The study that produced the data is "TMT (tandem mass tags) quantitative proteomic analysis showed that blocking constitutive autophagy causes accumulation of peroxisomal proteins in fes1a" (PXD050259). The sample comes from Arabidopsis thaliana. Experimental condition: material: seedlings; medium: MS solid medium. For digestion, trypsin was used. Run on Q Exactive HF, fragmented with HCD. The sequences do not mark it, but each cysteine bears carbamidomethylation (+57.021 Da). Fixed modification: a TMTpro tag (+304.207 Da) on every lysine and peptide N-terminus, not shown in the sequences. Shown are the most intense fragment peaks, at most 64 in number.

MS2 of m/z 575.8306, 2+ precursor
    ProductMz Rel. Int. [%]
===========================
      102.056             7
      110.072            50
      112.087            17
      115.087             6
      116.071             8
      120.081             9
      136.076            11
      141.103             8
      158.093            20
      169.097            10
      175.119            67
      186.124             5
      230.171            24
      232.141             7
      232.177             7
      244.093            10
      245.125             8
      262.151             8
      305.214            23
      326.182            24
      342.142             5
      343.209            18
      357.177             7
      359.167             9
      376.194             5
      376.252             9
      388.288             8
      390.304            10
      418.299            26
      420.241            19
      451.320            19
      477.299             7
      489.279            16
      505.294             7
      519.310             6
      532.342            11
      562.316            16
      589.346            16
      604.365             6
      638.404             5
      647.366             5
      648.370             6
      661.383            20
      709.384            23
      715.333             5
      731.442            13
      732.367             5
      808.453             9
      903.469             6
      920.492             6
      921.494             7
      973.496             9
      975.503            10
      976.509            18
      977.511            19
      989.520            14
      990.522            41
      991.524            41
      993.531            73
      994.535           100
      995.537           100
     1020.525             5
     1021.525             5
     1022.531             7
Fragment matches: 102.056 = immonium E | 112.087 = immonium R-NH3 | 158.093 = y1-NH3+ | 175.119 = y1+ | 245.125 = y2-NH3+ | 262.151 = y2+ | 305.214 = whole tag | 359.167 = y3-NH3+ | 376.194 = y3+ | 390.304 = a1+ | 418.299 = b1+ | 489.279 = y4+ | 532.342 = b2+ | 661.383 = b3+ | 715.333 = y6-NH3+ | 732.367 = y6+
Leading candidate: LNELNSR as its M+1 isotope (85%)
Modified residues: only the fixed ones; Explained intensity: 23%; Bonds covered: 6 of 6
Likely also present: GAEFVPAR, 2+, precursor 575.83. Ions: 343.209 = y3+ | 562.316 = b3+ | 589.346 = y5+ | 709.384 = b4+ | 808.453 = b5+